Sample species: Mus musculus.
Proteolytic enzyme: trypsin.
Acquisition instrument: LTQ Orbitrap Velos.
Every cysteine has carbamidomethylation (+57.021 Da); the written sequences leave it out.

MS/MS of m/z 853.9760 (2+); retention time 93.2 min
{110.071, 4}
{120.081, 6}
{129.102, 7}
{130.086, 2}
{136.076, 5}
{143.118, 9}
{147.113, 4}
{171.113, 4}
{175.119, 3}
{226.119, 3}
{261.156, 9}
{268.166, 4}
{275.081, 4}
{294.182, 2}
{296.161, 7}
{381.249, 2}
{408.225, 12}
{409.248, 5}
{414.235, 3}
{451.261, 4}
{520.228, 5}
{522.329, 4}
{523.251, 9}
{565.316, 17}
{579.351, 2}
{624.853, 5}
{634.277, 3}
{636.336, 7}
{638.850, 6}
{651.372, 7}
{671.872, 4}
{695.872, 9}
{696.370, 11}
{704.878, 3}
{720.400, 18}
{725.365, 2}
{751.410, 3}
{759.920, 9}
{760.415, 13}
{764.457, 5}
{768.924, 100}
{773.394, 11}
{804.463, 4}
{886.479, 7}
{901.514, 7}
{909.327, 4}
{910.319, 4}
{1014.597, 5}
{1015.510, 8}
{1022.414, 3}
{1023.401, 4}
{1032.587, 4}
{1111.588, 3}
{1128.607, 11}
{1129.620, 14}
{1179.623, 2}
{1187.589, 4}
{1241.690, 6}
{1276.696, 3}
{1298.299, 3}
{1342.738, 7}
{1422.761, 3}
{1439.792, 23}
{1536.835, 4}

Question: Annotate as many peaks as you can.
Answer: 147.113 y1+, 261.156 y2+, 408.225 y3+, 523.251 y4+, 636.336 y5+, 773.394 y6+, 886.479 y7+, 1128.607 y9+, 1241.690 y10+, 1342.738 y11+, 671.872 y11++, 1439.792 y12+, 720.400 y12++, 1536.835 y13+, 768.924 y13++, 171.113 b2+, 268.166 b3+, 579.351 b6+, 129.102 y1-H2O+, 130.086 y1-NH3+, 1111.588 y9-NH3+, 1422.761 y12-NH3+, 759.920 y13-H2O++, 760.415 y13-NH3++, 143.118 a2+, 296.161 PPT internal, 409.248 LPPT internal, 522.329 PPTLL internal, 651.372 PPTLLE internal, 110.071 immonium H, 120.081 immonium F, 1129.620 y9+ isotope

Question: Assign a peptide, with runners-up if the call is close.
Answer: GLPPTLLELHLDFNK
Probability: 99%

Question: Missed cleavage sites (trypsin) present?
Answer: Zero.

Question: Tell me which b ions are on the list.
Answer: b2, b3 and b6.

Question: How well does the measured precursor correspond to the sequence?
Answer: m/z calculated: 853.9774. Resulting error: -1.7 ppm.

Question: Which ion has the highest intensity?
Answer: m/z 768.924, ion y13++, the last 13 residues (PPTLLELHLDFNK), charge 2+.